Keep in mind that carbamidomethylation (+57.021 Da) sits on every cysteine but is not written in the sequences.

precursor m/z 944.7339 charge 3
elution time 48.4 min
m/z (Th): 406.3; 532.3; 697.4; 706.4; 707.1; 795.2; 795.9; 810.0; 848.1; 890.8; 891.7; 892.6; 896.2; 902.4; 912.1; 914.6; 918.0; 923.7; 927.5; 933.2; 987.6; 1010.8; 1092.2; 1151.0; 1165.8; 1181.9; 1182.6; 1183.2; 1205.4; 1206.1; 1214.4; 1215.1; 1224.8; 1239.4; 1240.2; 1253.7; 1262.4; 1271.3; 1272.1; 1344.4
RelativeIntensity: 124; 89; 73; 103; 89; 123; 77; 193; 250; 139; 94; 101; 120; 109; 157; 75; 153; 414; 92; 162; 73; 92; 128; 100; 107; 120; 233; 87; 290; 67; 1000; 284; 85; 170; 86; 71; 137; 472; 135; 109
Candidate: YKNPM[+15.9949]YSYNEDGTEHYYEFHTK (0.90)
Mods: oxidation on M5 | Mass error: -0.4 ppm | Explained intensity: 52% | Protein: Uncharacterized protein (NWMN_0585, A0A0H3KET4) | Residues: 62-83 | Organism: Staphylococcus aureus | Observed mass: 2831.180 Da | Order not shown by the fragments: Y1-K2, S7-D11, G12-T13, E14-H15, Y16-E18, H20-T21
Assigned peaks: 406.3: b3, 532.3: y4, 697.4: y11-H2O++, 706.4: y11++, 795.2: b6-H2O, 810.0: y19+++, 896.2: b21+++, 914.6: b15-H2O++, 923.7: b15++, 987.6: y7, 1010.8: y16++, 1092.2: y17++, 1151.0: b18++, 1165.8: y18++, 1214.4: y19++, 1224.8: b19++, 1253.7: y9, 1271.3: y20++

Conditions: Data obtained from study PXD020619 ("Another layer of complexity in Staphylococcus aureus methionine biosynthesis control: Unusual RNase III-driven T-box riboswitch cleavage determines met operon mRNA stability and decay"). The sample comes from Staphylococcus aureus subsp. aureus str. Newman. Sample details: strain: Newman; material: cells; medium: chemically defined medium without methionine; treatment: methionine addition after methionine deprivation; dose: 10 mM methionine; time: 60 min after methionine addition; method: Orbitrap Elite, label-free. The proteins underwent trypsin digestion. Note that fragmentation was by CID. Fragment m/z values are accurate only to about 0.5.